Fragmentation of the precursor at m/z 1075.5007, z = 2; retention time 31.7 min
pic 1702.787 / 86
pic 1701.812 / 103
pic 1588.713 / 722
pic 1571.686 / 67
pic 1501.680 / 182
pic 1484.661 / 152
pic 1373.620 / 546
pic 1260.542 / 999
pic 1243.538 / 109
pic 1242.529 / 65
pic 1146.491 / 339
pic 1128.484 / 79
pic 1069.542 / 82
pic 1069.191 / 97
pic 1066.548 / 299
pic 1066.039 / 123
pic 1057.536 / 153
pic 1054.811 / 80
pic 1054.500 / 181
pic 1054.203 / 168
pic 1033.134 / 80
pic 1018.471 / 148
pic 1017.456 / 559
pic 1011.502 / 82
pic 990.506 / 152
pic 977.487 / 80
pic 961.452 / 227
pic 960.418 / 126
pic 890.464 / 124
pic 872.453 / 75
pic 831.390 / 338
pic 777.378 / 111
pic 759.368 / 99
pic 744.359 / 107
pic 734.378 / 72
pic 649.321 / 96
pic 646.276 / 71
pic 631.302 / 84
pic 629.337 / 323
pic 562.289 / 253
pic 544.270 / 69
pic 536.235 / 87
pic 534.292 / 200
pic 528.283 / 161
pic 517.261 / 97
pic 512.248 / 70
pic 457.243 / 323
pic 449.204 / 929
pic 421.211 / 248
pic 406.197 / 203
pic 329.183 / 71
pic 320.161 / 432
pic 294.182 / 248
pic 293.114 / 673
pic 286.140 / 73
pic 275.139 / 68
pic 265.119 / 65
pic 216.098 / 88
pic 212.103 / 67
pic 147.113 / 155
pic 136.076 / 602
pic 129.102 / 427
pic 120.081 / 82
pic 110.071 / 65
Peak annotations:
ion	m/z
y1	147.113
y2	294.182
y3	457.243
y4	528.283
y5	629.337
y6	744.359
y7	831.390
y9	1017.456
y10	1146.491
y11	1260.542
y12	1373.620
y13	1501.680
y14	1588.713
y15	1701.812
b3	320.161
b4	449.204
b5	562.289
b6	649.321
b7	777.378
b8	890.464
y10-H2O	1128.484
y11-H2O	1242.529
y13-NH3	1484.661
y14-NH3	1571.686
b7-H2O	759.368
b8-H2O	872.453
a2	129.102
a4	421.211
a5	534.292
int SQ	216.098
int YE-CO	265.119
int YE	293.114
int ISQ	329.183
int YEI	406.197
immonium F	120.081
immonium Y	136.076
Candidate sequences:
- GVYEISQLNEGESDTAYFK (very strong)
Precursor error: +0.8 ppm
Cleavages seen: 15 of 18
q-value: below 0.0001
Taxon: Methanococcus maripaludis
Observed mass: 2148.987 Da
Stretches of unproven order: G1-Y3, G11-E12

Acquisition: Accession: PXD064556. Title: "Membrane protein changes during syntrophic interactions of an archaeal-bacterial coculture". The study's record names Nitratidesulfovibrio vulgaris str. Hildenborough and Methanococcus maripaludis S2. Experimental condition: treatment: monoculture; material: whole cells; medium: CCMA medium, anaerobic, 37 °C; time: stationary phase. The proteins had been digested by trypsin. MS instrument: Orbitrap Exploris 480 | fragmentation: HCD.